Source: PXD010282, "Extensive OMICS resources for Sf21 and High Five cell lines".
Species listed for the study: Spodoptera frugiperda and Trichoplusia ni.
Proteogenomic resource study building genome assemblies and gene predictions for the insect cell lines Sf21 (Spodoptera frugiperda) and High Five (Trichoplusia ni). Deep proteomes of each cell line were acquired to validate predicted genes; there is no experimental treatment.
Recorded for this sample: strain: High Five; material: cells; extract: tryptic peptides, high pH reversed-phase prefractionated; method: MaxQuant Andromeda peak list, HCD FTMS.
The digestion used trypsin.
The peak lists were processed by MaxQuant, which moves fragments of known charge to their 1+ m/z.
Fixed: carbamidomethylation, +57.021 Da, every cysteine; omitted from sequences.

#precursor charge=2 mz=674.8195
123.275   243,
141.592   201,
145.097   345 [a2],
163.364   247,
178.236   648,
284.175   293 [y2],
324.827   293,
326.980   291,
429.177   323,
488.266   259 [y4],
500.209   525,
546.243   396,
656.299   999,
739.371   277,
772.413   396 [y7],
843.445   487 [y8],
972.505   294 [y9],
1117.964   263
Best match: TAGM(ox)EAGQVGFHK
Certainty: 0.90
Calculated mass: 1347.6241 Da; Mass error: +0.2 ppm; Intensity explained: 31%; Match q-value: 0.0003; Organism: Trichoplusia ni; Residues whose order the peaks leave open: T1-M4, G7-V9, G10-F11, H12-K13